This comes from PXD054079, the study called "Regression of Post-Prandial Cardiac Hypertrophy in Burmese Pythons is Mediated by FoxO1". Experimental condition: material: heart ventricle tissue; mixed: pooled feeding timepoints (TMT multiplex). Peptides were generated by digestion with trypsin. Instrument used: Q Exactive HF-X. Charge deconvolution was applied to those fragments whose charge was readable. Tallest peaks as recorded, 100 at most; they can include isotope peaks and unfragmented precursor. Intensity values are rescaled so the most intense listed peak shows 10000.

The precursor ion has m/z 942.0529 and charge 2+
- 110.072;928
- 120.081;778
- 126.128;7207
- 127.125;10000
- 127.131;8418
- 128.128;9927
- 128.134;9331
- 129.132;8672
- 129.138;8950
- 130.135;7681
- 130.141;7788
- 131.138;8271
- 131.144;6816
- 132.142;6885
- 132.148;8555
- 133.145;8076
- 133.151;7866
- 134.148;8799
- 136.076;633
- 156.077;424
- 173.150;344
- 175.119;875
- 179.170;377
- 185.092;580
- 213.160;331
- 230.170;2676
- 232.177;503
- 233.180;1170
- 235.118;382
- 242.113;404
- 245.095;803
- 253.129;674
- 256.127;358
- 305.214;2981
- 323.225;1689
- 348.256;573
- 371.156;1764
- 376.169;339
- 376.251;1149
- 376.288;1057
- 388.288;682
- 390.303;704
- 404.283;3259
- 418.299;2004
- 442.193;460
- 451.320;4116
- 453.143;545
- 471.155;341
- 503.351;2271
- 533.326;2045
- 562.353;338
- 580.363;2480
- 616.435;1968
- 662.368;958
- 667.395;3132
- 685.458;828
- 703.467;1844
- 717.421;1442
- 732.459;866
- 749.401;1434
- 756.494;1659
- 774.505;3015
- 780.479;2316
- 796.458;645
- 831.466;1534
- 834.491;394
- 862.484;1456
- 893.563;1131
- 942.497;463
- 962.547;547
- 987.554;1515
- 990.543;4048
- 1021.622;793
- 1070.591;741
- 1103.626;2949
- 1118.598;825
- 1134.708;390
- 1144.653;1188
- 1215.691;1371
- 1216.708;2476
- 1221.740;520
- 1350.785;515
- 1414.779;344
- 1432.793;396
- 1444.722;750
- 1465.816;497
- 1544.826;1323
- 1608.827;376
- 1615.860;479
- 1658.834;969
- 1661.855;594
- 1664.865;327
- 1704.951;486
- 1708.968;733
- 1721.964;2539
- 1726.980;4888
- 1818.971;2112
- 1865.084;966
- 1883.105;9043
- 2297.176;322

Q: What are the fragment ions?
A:
126.128 → reporter
127.125 → reporter
127.131 → reporter
128.128 → reporter
128.134 → reporter
129.132 → reporter
129.138 → reporter
130.135 → reporter
130.141 → reporter
131.138 → reporter
131.144 → reporter
132.142 → reporter
132.148 → reporter
133.145 → reporter
133.151 → reporter
134.148 → reporter
305.214 → cleaved tag
390.303 → a1
418.299 → b1
451.320 → y1
533.326 → b2
562.353 → y2-H2O
580.363 → y2
662.368 → b3
667.395 → y3
749.401 → b4
780.479 → y4
834.491 → a5
862.484 → b5
893.563 → y5
962.547 → a6
990.543 → b6
1021.622 → y6
1103.626 → b7
1134.708 → y7
1216.708 → b8
1221.740 → y8
1350.785 → y9
1414.779 → b10-H2O
1432.793 → b10
1465.816 → y10
1883.105 → p

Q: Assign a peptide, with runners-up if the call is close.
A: [+304.2071]-LDESLQIISEK[+304.2071]
ID confidence: 99%

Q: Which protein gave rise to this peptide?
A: Protein phosphatase 1 regulatory subunit 21 (PPP1R21, A0A9F2QZQ1), residues 216 to 226.

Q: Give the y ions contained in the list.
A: y1, y2, y3, y4, y5, y6, y7, y8, y9 and y10.